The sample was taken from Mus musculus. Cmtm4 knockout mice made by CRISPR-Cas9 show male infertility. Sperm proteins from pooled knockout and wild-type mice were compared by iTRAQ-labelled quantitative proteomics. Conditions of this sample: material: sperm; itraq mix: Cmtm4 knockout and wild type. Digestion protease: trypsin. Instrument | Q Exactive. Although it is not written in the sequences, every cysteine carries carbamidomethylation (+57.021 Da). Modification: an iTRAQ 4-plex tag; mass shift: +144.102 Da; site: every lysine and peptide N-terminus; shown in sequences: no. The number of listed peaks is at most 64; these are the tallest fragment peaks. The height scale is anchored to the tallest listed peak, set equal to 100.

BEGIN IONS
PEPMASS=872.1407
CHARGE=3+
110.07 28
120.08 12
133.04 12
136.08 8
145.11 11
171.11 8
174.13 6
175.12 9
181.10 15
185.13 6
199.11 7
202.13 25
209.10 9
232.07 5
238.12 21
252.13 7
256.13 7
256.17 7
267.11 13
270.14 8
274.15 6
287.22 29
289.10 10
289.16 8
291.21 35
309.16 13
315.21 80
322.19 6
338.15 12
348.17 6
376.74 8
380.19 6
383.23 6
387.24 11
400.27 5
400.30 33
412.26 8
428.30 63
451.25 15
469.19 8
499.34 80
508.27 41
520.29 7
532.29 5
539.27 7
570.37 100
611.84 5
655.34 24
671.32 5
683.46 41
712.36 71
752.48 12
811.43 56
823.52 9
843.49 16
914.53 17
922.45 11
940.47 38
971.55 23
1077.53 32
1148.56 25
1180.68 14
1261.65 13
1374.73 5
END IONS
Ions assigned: 291.21 [y1 +K]; 451.25 [y2 +C]; 508.27 [y3 +G]; 655.34 [y4 +F]; 712.36 [y5 +G]; 811.43 [y6 +V]; 940.47 [y7 +E]; 1077.53 [y8 +H]; 539.27 [y8^2+]; 1148.56 [y9 +A]; 1261.65 [y10 +L]; 1374.73 [y11 +L]; 202.13 [b1 +G]; 315.21 [b2 +L]; 428.30 [b3 +I]; 499.34 [b4 +A]; 570.37 [b5 +A]; 683.46 [b6 +I]; 843.49 [b7 +C]; 914.53 [b8 +A]; 971.55 [b9 +G]; 348.17 [y5-NH3^2+]; 922.45 [y7-H2O]; 174.13 [a1]; 287.22 [a2]; 400.30 [a3]; 171.11 [internal PT-CO]; 181.10 [internal PT-H2O]; 185.13 [internal IA]; 199.11 [internal PT]; 209.10 [internal AH]; 232.07 [internal CA]; 238.12 [internal GPT-H2O]; 252.13 [internal PTA-H2O]; 256.13 [internal GPT]; 256.17 [internal IAA]; 267.11 [internal HE]; 270.14 [internal PTA]; 289.10 [internal CAG]; 322.19 [internal LAH]; 338.15 [internal AHE]; 383.23 [internal PTAL]; 110.07 [immonium H]; 120.08 [immonium F]; 133.04 [immonium C(cam)]; 145.11 [tag ion]
Proposed peptides: {"GLIAAICAGPTALLAHEVGFGCK": "99%"}
Explained intensity: 88%
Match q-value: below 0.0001
Protein: Parkinson disease protein 7 homolog (Park7, Q99LX0)
Precursor neutral mass: 2613.400 Da
Stretches of unproven order: P10-A12